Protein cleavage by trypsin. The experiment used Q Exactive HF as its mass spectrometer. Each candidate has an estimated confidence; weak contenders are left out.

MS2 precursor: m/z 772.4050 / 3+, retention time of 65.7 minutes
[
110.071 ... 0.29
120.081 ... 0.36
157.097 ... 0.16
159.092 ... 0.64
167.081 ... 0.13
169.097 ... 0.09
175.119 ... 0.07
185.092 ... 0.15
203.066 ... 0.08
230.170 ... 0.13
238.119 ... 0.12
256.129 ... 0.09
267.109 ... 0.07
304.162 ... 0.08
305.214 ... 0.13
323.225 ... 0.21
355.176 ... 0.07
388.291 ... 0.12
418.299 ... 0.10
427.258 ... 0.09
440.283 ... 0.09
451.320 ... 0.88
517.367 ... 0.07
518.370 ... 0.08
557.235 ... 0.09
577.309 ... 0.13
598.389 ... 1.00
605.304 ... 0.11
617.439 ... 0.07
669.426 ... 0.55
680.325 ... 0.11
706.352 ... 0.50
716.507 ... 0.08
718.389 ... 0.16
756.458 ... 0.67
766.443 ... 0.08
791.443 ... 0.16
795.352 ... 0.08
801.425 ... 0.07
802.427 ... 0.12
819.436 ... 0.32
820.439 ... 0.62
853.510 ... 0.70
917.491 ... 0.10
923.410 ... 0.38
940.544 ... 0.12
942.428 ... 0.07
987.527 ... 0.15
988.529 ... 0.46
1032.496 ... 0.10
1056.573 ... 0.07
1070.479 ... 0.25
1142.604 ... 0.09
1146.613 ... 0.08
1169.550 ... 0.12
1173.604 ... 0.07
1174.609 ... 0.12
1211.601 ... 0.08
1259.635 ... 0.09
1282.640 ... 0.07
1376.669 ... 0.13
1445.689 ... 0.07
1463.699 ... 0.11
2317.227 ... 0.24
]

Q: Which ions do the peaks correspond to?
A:
y1 +K[+304.2071]: 451.320
y2 +F: 598.389
y3 +A: 669.426
y4 +S: 756.458
y5 +P: 853.510
y5^2: 427.258
y6 +S: 940.544
y8 +SD: 1142.604
b5: 577.309
b6 +E: 706.352
b7 +L: 819.436
b9 +PA: 987.527
b10 +W: 1173.604
b7-H2O: 801.425
a7: 791.443
int SP-CO: 157.097
int SP-H2O: 167.081
int PA: 169.097
int SP: 185.092
int SD: 203.066
int PSA-H2O: 238.119
int PSA: 256.129
int HE: 267.109
int PAW: 355.176
int PAWSD: 557.235
int PLQHE: 605.304
int PLQHEL: 718.389
imm(H): 110.071
imm(F): 120.081
imm(W): 159.092
tag ion: 305.214

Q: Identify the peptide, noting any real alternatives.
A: TPLQHELPAWSDSPSAFK[+304.2071] - very high

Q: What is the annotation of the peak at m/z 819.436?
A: m/z 819.436 is due to b7, that is, the first 7 residues (TPLQHEL), charge 1+.